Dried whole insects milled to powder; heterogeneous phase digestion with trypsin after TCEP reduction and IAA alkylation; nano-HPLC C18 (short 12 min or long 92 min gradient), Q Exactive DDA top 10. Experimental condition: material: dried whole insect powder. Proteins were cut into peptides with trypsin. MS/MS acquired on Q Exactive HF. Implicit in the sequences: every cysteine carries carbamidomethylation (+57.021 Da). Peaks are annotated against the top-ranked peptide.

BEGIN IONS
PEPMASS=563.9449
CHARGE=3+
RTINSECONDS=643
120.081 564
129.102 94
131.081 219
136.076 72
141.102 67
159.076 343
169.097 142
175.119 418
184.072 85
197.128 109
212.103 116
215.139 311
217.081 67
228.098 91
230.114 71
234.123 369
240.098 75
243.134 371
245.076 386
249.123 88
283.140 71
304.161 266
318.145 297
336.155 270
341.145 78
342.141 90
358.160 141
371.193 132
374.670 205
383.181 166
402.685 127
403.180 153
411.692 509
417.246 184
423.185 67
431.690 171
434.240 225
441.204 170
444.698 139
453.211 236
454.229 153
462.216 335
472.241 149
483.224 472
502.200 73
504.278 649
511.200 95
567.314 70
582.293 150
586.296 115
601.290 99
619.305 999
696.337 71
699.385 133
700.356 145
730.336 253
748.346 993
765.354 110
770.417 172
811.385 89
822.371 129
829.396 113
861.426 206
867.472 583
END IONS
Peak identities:
y1 175.119
y2 304.161
y3 417.246
y4 504.278
y5 619.305
y6 748.346
y7 861.426
b2 243.134
b3 371.193
b4 472.241
b6 700.356
b7 829.396
y5-H2O 601.290
y6-H2O 730.336
b4-H2O 454.229
b5-H2O 567.314
b7-H2O 811.385
a2 215.139
int LDE 358.160
Suggested sequence: LEQTLDELEDSLER (99%)
Share of listed intensity explained: 41% | Backbone bonds with an ion: 11 of 13 | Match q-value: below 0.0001